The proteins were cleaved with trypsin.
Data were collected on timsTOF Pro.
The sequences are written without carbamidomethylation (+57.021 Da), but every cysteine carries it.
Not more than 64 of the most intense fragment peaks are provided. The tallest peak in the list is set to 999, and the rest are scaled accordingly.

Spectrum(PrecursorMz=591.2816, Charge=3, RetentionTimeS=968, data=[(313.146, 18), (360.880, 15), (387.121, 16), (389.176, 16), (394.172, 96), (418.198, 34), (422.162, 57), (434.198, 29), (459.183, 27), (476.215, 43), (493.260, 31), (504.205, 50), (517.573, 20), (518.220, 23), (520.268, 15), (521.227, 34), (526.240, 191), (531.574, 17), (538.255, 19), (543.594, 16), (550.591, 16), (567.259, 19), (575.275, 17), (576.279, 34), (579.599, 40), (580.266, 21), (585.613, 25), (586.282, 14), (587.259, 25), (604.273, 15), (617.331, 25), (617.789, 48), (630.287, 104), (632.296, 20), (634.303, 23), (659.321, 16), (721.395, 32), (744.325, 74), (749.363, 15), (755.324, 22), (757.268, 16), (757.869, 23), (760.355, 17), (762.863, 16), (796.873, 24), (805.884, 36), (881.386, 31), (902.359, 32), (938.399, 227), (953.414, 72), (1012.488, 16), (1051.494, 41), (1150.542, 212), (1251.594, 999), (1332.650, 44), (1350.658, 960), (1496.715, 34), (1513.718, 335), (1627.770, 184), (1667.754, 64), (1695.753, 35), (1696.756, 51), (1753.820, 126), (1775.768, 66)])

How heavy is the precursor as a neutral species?
1770.823 Da, the result of (m/z minus 1.00728) times 3.

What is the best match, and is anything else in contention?
SGNYVTVIGHNPDENR (secure)

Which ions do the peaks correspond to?
418.20 [y3], 422.16 [b4], 434.20 [int. GNYV], 504.21 [b5-NH3], 521.23 [b5], 526.24 [y9++], 567.26 [y10-NH3++], 585.61 [p-NH3+++], 604.27 [b6-H2O], 617.79 [y11-NH3++], 630.29 [y5], 744.33 [y6], 805.88 [y14-NH3++], 881.39 [y7], 938.40 [y8], 1051.49 [y9], 1150.54 [y10], 1251.59 [y11], 1332.65 [y12-H2O], 1350.66 [y12], 1496.72 [y13-NH3], 1513.72 [y13], 1627.77 [y14], 1667.75 [y15-NH3]

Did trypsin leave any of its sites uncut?
No site was missed.

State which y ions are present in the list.
y3, y5, y6, y7, y8, y9, y10, y11, y12, y13 and y14.